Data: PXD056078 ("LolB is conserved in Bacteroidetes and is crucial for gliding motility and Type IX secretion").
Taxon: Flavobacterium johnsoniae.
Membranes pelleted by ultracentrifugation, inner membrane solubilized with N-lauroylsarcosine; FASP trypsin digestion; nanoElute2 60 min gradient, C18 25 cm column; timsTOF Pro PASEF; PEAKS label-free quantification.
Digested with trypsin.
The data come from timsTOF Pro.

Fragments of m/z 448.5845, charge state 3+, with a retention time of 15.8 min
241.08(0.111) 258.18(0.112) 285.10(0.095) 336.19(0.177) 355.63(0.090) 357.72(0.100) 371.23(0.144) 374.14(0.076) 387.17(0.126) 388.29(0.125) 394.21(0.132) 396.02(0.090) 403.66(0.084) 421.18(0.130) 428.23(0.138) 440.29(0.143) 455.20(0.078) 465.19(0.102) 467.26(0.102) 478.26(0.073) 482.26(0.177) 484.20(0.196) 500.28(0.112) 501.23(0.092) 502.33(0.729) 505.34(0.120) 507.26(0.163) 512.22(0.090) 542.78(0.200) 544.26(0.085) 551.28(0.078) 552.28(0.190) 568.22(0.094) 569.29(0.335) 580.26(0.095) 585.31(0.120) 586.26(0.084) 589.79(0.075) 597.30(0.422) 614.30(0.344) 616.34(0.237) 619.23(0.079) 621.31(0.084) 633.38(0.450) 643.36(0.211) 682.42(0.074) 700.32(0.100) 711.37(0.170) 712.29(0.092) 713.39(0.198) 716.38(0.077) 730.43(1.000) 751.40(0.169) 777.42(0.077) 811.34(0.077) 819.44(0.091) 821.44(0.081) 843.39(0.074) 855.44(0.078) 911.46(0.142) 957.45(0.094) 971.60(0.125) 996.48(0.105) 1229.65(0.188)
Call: LKEENPMNIKK
Confidence: very high, 99%
PTMs: none
Calculated mass: 1342.7279 Da
Bonds covered: 6 of 10
Protein: Tyrosine--tRNA ligase (SAMN05444388_104199, A0A1M5MKE5)
Location: 278-288
Taxon: Flavobacterium johnsoniae
Observed mass: 1342.732 Da
Order not shown by the fragments: L1-E3, I9-K11
Assignments:
241.08(0.111) [?] 258.18(0.112) [y2-NH3] 285.10(0.095) [?] 336.19(0.177) [?] 355.63(0.090) [?] 357.72(0.100) [?] 371.23(0.144) [b3] 374.14(0.076) [?] 387.17(0.126) [?] 388.29(0.125) [y3] 394.21(0.132) [?] 396.02(0.090) [?] 403.66(0.084) [?] 421.18(0.130) [?] 428.23(0.138) [?] 440.29(0.143) [?] 455.20(0.078) [?] 465.19(0.102) [?] 467.26(0.102) [?] 478.26(0.073) [y8-H2O^2] 482.26(0.177) [b4-H2O] 484.20(0.196) [?] 500.28(0.112) [b4] 501.23(0.092) [?] 502.33(0.729) [y4] 505.34(0.120) [?] 507.26(0.163) [?] 512.22(0.090) [?] 542.78(0.200) [y9-H2O^2] 544.26(0.085) [?] 551.28(0.078) [?] 552.28(0.190) [?] 568.22(0.094) [?] 569.29(0.335) [?] 580.26(0.095) [?] 585.31(0.120) [?] 586.26(0.084) [?] 589.79(0.075) [?] 597.30(0.422) [b5-NH3] 614.30(0.344) [b5] 616.34(0.237) [?] 619.23(0.079) [?] 621.31(0.084) [?] 633.38(0.450) [y5] 643.36(0.211) [?] 682.42(0.074) [?] 700.32(0.100) [?] 711.37(0.170) [b6] 712.29(0.092) [?] 713.39(0.198) [?] 716.38(0.077) [?] 730.43(1.000) [y6] 751.40(0.169) [?] 777.42(0.077) [?] 811.34(0.077) [?] 819.44(0.091) [?] 821.44(0.081) [?] 843.39(0.074) [?] 855.44(0.078) [?] 911.46(0.142) [?] 957.45(0.094) [?] 971.60(0.125) [?] 996.48(0.105) [?] 1229.65(0.188) [?]